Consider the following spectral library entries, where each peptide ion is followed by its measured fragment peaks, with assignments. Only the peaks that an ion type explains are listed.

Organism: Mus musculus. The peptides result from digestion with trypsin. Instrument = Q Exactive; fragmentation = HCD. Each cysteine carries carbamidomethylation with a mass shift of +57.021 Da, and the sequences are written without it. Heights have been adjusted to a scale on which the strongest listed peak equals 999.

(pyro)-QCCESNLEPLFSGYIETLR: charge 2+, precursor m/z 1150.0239
175.118 211 y1
199.107 43 int(EP-CO)
215.138 57 int(TL)
227.102 31 int(EP)
243.134 29 int(LE)
244.075 28 a2
262.085 32 int(CE-CO)
272.069 110 b2
288.203 49 y2
290.079 159 int(CE)
389.250 93 y3
432.099 92 b3
450.111 33 int(CCE)
518.292 57 y4
561.145 43 b4
631.378 37 y5
851.460 103 y7
857.293 91 b7-H2O
938.490 146 y8
1085.559 108 y9
1295.699 999 y11
1424.739 191 y12
1537.830 118 y13
1651.864 69 y14
1652.867 90 y14 isotope
1720.887 539 y15-H2O
Probability: 99%